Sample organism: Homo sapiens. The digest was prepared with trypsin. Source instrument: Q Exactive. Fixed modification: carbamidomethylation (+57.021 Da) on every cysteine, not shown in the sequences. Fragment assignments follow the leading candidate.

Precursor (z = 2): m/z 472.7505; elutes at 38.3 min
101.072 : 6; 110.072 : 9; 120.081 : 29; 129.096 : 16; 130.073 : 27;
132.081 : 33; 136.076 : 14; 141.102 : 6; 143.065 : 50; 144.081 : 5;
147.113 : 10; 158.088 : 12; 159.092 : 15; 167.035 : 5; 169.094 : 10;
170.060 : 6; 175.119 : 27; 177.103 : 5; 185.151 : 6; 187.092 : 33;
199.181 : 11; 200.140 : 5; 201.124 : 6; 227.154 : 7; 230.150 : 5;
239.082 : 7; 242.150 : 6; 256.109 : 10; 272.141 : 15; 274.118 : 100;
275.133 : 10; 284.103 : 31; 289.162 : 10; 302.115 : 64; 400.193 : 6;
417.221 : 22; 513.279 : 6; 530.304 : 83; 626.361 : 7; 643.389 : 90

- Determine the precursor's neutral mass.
  943.486 Da, where the mass equals 2 times (m/z − 1.00728).

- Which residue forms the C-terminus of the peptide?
  R, that is, arginine.

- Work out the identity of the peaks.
  y1 at 175.12 | y2 at 289.16 | y3 at 417.22 | y4 at 530.30 | y5 at 643.39 | b2 at 302.12 | y3-NH3 at 400.19 | y4-NH3 at 513.28 | y5-NH3 at 626.36 | b2-H2O at 284.10 | a2 at 274.12 | int LQ at 242.15 | Q immonium at 101.07 | W immonium at 159.09

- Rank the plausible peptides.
  DWILQNR
Certainty: very high, 99%
Other possibilities: none in contention

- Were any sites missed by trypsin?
  No site was missed.

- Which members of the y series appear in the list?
  y1, y2, y3, y4 and y5.